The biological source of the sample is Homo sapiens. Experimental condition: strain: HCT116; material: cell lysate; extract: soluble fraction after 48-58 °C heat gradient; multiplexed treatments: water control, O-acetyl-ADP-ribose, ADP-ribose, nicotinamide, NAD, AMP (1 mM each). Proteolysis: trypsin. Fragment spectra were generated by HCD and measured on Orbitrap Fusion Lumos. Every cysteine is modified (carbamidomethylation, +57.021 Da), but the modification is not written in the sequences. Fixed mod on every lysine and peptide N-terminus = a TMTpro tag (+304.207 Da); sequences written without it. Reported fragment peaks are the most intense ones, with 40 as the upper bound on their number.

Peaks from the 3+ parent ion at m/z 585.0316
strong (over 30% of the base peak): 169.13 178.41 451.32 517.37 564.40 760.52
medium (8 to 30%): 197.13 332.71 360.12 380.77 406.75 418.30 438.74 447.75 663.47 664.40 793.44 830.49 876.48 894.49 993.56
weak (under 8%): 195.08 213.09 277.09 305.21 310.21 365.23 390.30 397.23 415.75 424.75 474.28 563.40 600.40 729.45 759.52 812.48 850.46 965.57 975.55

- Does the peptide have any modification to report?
  Yes, as follows: oxidation on M3.

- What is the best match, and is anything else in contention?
  IVM(ox)ETVPVLK (99%)

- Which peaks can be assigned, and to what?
  169.13 is internal-VP-CO | 197.13 is internal-VP | 277.09 is internal-M(ox)E | 305.21 is cleaved tag | 310.21 is internal-PVL | 380.77 is y4++ | 390.30 is a1 | 418.30 is b1 | 451.32 is y1 | 517.37 is b2 | 564.40 is y2 | 600.40 is b3-CH4SO | 663.47 is y3 | 664.40 is b3 | 729.45 is b4-CH4SO | 760.52 is y4 | 793.44 is b4 | 830.49 is b5-CH4SO | 876.48 is b5-H2O | 894.49 is b5 | 965.57 is a6 | 975.55 is b6-H2O | 993.56 is b6

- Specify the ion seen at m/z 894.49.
  It is b5 at m/z 894.49: the first 5 residues (IVMET), charge 1+.

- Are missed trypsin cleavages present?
  Count: 0.

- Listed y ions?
  y1, y2, y3 and y4.

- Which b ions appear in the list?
  b1, b2, b3, b4, b5 and b6.